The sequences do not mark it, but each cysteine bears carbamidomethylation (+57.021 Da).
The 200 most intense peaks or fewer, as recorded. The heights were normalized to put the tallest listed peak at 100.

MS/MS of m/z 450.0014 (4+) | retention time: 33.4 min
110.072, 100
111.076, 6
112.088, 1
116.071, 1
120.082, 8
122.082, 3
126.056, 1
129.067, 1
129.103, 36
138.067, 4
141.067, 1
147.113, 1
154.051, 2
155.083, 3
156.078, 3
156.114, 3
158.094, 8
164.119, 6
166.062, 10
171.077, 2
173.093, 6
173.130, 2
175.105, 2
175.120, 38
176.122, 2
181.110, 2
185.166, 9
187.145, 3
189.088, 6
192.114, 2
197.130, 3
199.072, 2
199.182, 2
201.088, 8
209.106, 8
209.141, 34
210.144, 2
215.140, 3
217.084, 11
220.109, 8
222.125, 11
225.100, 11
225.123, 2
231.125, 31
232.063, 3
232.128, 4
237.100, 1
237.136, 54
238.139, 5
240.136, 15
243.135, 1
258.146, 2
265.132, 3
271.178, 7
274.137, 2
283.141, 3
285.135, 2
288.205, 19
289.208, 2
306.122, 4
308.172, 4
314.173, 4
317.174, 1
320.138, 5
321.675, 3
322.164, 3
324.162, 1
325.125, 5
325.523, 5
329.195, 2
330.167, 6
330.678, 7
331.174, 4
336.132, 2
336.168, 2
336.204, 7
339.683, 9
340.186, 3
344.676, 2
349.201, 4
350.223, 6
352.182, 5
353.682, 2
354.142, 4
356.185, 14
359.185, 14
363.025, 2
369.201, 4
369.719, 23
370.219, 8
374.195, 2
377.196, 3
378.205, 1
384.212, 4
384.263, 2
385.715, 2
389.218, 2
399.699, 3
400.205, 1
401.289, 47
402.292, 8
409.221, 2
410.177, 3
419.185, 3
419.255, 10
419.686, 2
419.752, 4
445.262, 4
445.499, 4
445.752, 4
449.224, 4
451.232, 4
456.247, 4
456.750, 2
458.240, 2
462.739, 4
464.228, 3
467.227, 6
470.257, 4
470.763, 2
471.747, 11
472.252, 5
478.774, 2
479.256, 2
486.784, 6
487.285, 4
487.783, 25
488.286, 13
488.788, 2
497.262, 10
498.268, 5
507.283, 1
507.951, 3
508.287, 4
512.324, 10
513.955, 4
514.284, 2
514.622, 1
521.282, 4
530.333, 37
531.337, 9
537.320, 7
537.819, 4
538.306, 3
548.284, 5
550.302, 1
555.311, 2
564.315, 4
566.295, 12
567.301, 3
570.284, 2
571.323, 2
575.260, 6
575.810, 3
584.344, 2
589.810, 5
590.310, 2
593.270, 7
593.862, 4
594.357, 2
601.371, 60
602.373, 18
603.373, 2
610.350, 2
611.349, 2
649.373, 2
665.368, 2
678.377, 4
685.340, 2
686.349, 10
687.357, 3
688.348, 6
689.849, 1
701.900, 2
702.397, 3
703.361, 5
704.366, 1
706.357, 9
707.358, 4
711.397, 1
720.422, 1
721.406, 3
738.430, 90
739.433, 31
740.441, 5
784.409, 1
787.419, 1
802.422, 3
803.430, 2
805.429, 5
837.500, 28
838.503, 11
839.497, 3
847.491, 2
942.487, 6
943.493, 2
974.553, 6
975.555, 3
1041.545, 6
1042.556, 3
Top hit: EKHSELVHVHAELLR
Match probability: 0.99
Calculated monoisotopic mass: 1795.9693 Da; Precursor mass error: +4.0 ppm; Protein's organism: Homo sapiens; Residues the ladder does not order: E1-K2, S4-E5
Fragment annotation: 110.072 is imm H, 111.076 is imm H iso1, 112.088 is imm R-NH3, 158.094 is y1-NH3, 173.093 is int AE-CO, 175.120 is y1, 176.122 is y1 iso1, 181.110 is int HA-CO, 189.088 is int SE-CO, 199.072 is int SE-H2O, 201.088 is int AE, 209.106 is int HA, 209.141 is int VH-CO, 210.144 is int VH-CO iso1, 215.140 is int EL-CO, 217.084 is int SE, 225.100 is int HS, 225.123 is int EL-H2O, 237.136 is int VH, 238.139 is int VH iso1, 240.136 is b2-H2O, 243.135 is int EL, 258.146 is b2, 271.178 is y2-NH3, 288.205 is y2, 289.208 is y2 iso1, 308.172 is int VHA, 314.173 is int AEL, 325.523 is y8^3, 330.167 is int SEL, 336.132 is int HSE-H2O, 336.204 is int VHV, 350.223 is int LVH, 353.682 is b6-H2O^2, 354.142 is int HSE, 369.719 is y6^2, 370.219 is y6^2 iso1, 374.195 is int HVH, 377.196 is b3-H2O, 384.263 is y3-NH3, 385.715 is y13^4, 401.289 is y3, 402.292 is y3 iso1, 419.255 is y7^2, 445.499 is prec-H2O^4, 445.752 is prec-H2O^4 iso1, 451.232 is int HAEL, 464.228 is b4-H2O, 467.227 is int HSEL, 471.747 is b8-H2O^2, 472.252 is b8-H2O^2 iso1, 478.774 is y8-H2O^2, 487.783 is y8^2, 488.286 is y8^2 iso1, 488.788 is y8^2 iso2, 512.324 is y4-H2O, 513.955 is y13^3, 521.282 is b9-H2O^2, 530.333 is y4, 531.337 is y4 iso1, 537.320 is y9^2, 537.819 is y9^2 iso1, 584.344 is y5-NH3, 589.810 is b10-H2O^2, 590.310 is b10-H2O^2 iso1, 593.270 is b5-H2O, 593.862 is y10^2, 601.371 is y5, 602.373 is y5 iso1, 603.373 is y5 iso2, 649.373 is y11-H2O^2, 689.849 is b12-H2O^2, 701.900 is y12^2, 706.357 is b6-H2O, 707.358 is b6-H2O iso1, 720.422 is y6-H2O, 721.406 is y6-NH3, 738.430 is y6, 739.433 is y6 iso1, 740.441 is y6 iso2, 805.429 is b7-H2O, 837.500 is y7, 838.503 is y7 iso1, 942.487 is b8-H2O, 943.493 is b8-H2O iso1, 974.553 is y8, 975.555 is y8 iso1, 1041.545 is b9-H2O, 1042.556 is b9-H2O iso1

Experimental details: The sample derives from Homo sapiens. Digestion was done with trypsin. The fragmentation method was HCD.